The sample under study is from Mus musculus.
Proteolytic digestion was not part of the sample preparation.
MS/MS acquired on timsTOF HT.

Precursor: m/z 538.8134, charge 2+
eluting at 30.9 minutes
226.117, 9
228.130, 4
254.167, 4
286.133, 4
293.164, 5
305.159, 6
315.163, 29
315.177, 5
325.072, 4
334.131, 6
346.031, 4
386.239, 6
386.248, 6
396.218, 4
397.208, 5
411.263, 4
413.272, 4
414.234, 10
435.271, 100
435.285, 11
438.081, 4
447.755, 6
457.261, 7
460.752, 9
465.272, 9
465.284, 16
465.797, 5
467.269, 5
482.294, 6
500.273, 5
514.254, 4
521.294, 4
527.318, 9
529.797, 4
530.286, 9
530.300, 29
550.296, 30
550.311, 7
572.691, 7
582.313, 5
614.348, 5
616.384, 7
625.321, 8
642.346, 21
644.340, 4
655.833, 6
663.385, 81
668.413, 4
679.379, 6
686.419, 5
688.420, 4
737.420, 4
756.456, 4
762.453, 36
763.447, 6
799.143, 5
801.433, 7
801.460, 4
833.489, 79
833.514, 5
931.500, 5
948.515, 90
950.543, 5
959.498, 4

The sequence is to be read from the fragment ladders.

The precursor at m/z 538.8134, charge 2+, has a neutral mass of 1075.612 Da.

Stepping through the y ions from the C-terminus, beginning from water plus a proton (19.018):
y(n) 435.271: +416.253 = a stretch that the mass alone does not identify
y(n) 550.296: +115.025 = D
y(n) 663.385: +113.089 = L/I
y(n) 762.453: +99.068 = V
y(n) 833.489: +71.036 = A
y(n) 948.515: +115.026 = D
Difference between MH+ and the last y ion: 128.10 = K

b ladder (N-terminus first), start = proton (1.007):
b(n) 315.163: +314.156 = a gap that may be K + W, or Q + W (this step gives no order)
b(n) 414.234: +99.071 = V
b(n) 527.318: +113.084 = L/I
b(n) 642.346: +115.028 = D
Subtract the last b ion from the whole peptide (MH+, less water): 416.26 = a stretch that the mass alone does not identify

Reading, N- to C-terminus: KDAVLD[416.253 Da] (unresolved stretches are given as masses). L is written for L/I.

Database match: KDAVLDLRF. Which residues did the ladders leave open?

- LRF: calculated 416.254, observed 416.253
Peptide mass: 1075.603 Da (calculated).

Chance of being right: 90%
Ion assignments:
- b2-H2O+, 226.117
- y2-NH3+, 305.159
- b3+, 315.163
- a4+, 386.239
- b4-H2O+, 396.218
- b4-NH3+, 397.208
- b4+, 414.234
- y3+, 435.271
- b8-NH3++, 447.755
- b5+, 527.318
- p-H2O++, 529.797
- p-NH3++, 530.300
- y4+, 550.296
- a6+, 614.348
- b6-NH3+, 625.321
- b6+, 642.346
- y5+, 663.385
- b7-H2O+, 737.420
- y6+, 762.453
- y7+, 833.489
- y8-NH3+, 931.500
- y8+, 948.515